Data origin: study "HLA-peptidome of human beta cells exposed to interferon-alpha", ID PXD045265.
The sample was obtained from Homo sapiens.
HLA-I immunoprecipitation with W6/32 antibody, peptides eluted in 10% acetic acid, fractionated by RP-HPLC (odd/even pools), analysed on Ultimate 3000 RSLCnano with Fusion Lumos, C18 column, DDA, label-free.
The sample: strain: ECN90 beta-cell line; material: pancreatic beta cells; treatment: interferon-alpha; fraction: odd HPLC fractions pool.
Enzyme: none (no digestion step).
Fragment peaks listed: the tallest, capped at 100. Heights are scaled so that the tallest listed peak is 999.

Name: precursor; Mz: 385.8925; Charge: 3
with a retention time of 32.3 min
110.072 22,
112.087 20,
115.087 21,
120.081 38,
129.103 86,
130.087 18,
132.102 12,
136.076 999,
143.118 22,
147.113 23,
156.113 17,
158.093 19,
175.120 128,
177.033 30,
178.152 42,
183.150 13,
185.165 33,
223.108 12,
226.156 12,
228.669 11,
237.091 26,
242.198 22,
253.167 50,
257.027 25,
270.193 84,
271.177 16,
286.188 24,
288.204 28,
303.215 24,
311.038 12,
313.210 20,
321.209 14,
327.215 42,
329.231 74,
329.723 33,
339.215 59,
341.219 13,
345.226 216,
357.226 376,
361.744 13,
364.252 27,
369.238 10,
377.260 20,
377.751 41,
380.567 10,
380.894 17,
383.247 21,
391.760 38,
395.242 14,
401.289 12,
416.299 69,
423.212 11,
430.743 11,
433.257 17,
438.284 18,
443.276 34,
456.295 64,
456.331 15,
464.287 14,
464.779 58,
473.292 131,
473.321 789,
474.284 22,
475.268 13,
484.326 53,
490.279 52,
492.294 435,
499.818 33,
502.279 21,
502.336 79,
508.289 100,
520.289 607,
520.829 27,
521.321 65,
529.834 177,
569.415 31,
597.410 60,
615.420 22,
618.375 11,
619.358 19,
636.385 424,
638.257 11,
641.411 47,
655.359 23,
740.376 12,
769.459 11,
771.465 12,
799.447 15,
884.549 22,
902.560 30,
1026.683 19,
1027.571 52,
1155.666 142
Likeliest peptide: RLSYYGLRK (99%)
Modified residues: none
Elemental formula: C53H86N16O13
Monoisotopic mass: 1154.6560 Da
Precursor mass error: -0.3 ppm
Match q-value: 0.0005
Protein: DNA topoisomerase 2-beta (TOP2B, Q02880)
Position in protein: 1047-1055
Measured neutral mass: 1154.656 Da
Order taken from the database: R1-L2
Assignments:
mz,ion
112.087,immonium R-NH3
129.103,y1-H2O
130.087,y1-NH3
136.076,immonium Y
147.113,y1
242.198,a2
253.167,b2-NH3
270.193,b2
286.188,y2-NH3
303.215,y2
327.215,int(GLR)
329.231,a3
339.215,b3-H2O
357.226,b3
416.299,y3
456.295,y4-NH3
473.321,y4
490.279,int(YGLR)
492.294,a4
502.279,b4-H2O
520.289,b4
619.358,y5-NH3
636.385,y5
740.376,b6
799.447,y6
1155.666,precursor